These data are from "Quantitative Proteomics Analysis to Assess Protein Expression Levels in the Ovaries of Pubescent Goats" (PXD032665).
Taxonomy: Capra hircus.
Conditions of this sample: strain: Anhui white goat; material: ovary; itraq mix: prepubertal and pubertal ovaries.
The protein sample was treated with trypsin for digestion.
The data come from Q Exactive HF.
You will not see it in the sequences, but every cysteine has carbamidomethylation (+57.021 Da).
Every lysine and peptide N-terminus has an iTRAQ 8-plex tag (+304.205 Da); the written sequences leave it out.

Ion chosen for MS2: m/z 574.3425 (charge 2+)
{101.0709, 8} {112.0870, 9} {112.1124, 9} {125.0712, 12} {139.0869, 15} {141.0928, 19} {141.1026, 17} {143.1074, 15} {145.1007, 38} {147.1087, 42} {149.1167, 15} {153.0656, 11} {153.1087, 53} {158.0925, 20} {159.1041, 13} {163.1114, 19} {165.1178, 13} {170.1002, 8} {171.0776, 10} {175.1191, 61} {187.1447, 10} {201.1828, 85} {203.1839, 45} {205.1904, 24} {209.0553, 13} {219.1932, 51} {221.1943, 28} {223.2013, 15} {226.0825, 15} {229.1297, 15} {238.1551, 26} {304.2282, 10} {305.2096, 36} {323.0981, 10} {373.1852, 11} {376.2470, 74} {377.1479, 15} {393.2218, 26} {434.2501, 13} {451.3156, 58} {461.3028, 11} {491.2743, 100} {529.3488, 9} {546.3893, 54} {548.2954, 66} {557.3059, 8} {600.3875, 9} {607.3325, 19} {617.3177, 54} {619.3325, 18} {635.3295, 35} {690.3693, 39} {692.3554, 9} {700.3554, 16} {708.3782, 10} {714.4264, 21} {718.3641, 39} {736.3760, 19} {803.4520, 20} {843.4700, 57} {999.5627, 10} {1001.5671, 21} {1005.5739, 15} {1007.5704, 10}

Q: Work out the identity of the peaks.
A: y1 175.1191, y5 529.3488, y6 600.3875, y7 714.4264, b1 434.2501, b2 548.2954, b3 619.3325, b4 690.3693, b5 803.4520, y1-NH3 158.0925, y2-NH3 229.1297, immonium R-NH3 112.0870, intact tag 305.2096

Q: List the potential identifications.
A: ENAALVAR, probable

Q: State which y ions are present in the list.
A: y1, y5, y6 and y7.

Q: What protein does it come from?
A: CREG-like beta-barrel domain-containing protein (A0A8C2NP17), residues 170 to 177; it is shared, with other genes numbering 4.

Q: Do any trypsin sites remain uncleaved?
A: Zero missed sites.

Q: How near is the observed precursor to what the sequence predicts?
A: Referenced to the computed m/z of 574.3405, the error is +3.5 ppm.